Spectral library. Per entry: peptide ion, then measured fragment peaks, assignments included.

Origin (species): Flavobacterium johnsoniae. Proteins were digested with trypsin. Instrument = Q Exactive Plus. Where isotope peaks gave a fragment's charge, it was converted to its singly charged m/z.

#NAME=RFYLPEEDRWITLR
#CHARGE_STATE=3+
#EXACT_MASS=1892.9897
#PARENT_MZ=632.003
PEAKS
> 133.060/0.03
> 136.076/0.08 <imm(Y)>
> 138.090/0.03
> 143.117/0.02
> 147.112/0.03
> 173.128/0.02
> 175.119/0.04 <y1>
> 183.149/0.02
> 187.144/0.03
> 199.179/0.03
> 211.144/0.01
> 215.139/0.02
> 397.211/0.01
> 422.242/0.01
> 439.231/0.01
> 569.309/0.03
> 580.314/0.01
> 593.304/0.06
> 603.797/0.01 <b9++>
> 657.840/0.02 <y10++>
> 662.319/0.01
> 688.413/0.01 <y5>
> 758.381/0.03
> 775.405/0.05
> 779.444/0.21
> 793.421/0.03
> 796.404/0.02
> 807.418/0.01
> 844.508/0.04 <y6>
> 846.951/0.01
> 935.457/0.01 <b7>
> 959.538/0.06 <y7>
> 1088.582/0.03 <y8>
> 1737.888/0.02 <y13>
> 1876.973/0.08
> 1893.992/1.00 <prec>
Estimated probability: 99%

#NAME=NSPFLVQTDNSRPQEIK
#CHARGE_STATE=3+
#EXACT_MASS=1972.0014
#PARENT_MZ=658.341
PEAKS
> 136.076/0.13
> 141.065/0.02
> 143.117/0.03
> 145.097/0.03
> 147.113/0.13 <y1>
> 157.061/0.13
> 157.097/0.04
> 159.077/0.02
> 167.081/0.03
> 173.092/0.04
> 173.129/0.10
> 174.087/0.21 <a2>
> 183.113/0.02
> 184.072/0.03 <b2-H2O>
> 185.128/0.03
> 185.165/0.05
> 187.071/0.02
> 187.144/0.18
> 200.139/0.04 <internal-VQ-CO>
> 201.123/0.06
> 202.082/0.10 <b2>
> 207.112/0.02
> 211.144/0.04
> 212.067/0.05
> 215.139/0.05 <internal-EI-CO>
> 216.097/0.02
> 217.133/0.27 <internal-PF-CO>
> 228.134/0.06 <internal-VQ>
> 229.093/0.04
> 229.154/0.04
> 233.165/0.02 <internal-FL-CO>
> 243.133/0.02 <internal-EI>
> 244.165/0.06
> 245.128/0.29 <internal-PF>
> 260.197/0.11 <y2>
> 261.159/0.04 <internal-FL>
> 279.098/0.03
> 282.107/0.02 <b3-NH3>
> 314.151/0.02
> 345.143/0.02 <internal-QTD>
> 350.135/0.04
> 355.161/0.02 <internal-PQE>
> 358.212/0.25 <internal-PFL>
> 401.181/0.02
> 429.285/0.04
> 457.280/0.05 <internal-PFLV>
> 467.224/0.02
> 468.242/0.02 <internal-PQEI>
> 482.236/0.03
> 560.250/0.02
> 581.301/0.02
> 614.347/0.06 <y5>
> 652.672/0.05
> 675.341/0.03
> 684.320/0.04
> 698.305/0.03
> 699.356/0.02 <y12-NH3++>
> 702.333/0.03
> 709.363/0.09
> 756.878/0.06
> 830.860/0.04
> 856.434/0.02
> 857.370/0.03
> 858.387/0.02
> 865.420/0.03
> 865.905/0.02
> 877.948/0.02 <y15-NH3++>
> 887.964/0.02
> 909.440/0.02
> 910.412/0.02
> 928.410/0.05
> 938.439/0.02
> 971.516/0.10
> 971.525/0.06 <y8>
> 973.448/0.02
> 1026.475/0.02
> 1030.535/0.02
> 1042.494/0.03
> 1056.469/0.04
> 1060.496/0.13
> 1066.484/0.04
> 1084.486/0.03
> 1086.555/0.02 <y9>
> 1100.519/0.04
> 1102.505/0.02
> 1155.525/0.05
> 1159.587/0.02
> 1187.598/0.31 <y10>
> 1189.627/0.02
> 1214.601/0.03
> 1268.615/0.08
> 1298.631/0.38 <y11-NH3>
> 1315.650/0.58
> 1315.660/0.14 <y11>
> 1317.647/0.03
> 1414.727/0.79 <y12>
> 1527.813/0.77 <y13>
> 1545.683/0.07
> 1674.880/0.49 <y14>
> 1771.937/1.00 <y15>
Estimated probability: 99%